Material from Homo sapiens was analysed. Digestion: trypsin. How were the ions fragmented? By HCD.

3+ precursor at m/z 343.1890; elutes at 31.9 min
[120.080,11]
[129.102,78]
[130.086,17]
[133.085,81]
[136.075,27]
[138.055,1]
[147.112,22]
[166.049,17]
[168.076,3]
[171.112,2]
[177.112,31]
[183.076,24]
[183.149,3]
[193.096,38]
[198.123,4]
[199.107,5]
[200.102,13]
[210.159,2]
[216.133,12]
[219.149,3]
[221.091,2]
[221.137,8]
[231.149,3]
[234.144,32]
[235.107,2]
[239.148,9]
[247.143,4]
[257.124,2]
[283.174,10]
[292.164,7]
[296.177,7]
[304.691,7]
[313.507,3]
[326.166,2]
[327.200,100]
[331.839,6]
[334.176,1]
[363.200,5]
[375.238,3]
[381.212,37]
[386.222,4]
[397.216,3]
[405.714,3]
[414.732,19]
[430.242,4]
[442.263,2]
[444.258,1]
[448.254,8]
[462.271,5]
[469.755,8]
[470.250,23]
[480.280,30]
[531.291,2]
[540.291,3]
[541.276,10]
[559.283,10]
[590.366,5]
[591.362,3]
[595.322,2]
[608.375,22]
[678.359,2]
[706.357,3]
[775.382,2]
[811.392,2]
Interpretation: AQGYKVFSK (secure)
Mods: none
Formula: C48H74N12O13
Calculated mass: 1026.5498 Da
Mass error: -4.5 ppm
Intensity explained: 58%
From protein: BTB/POZ domain-containing protein KCTD14 (KCTD14, Q9BQ13)
Residues: 223-231
Protein's organism: Homo sapiens
Residues whose order the peaks leave open: A1-Q2
Ion assignments: 129.102 -> y1-H2O | 193.096 -> int GY-CO | 381.212 -> y3 | 234.144 -> y2 | 480.280 -> y4 | 136.075 -> immonium Y | 183.076 -> b2-NH3 | 470.250 -> y8-NH3++ | 147.112 -> y1 | 608.375 -> y5 | 414.732 -> y7++ | 130.086 -> y1-NH3 | 200.102 -> b2 | 216.133 -> y2-H2O | 120.080 -> immonium F | 469.755 -> y8-H2O++ | 448.254 -> int GYKV | 292.164 -> int YK | 304.691 -> y5++ | 296.177 -> y5-NH3++ | 363.200 -> y3-H2O | 462.271 -> y4-H2O | 590.366 -> y5-H2O | 386.222 -> y6++ | 247.143 -> int VF | 219.149 -> int VF-CO | 375.238 -> int KVF | 221.091 -> int GY | 235.107 -> int FS | 257.124 -> b3 | 334.176 -> int VFS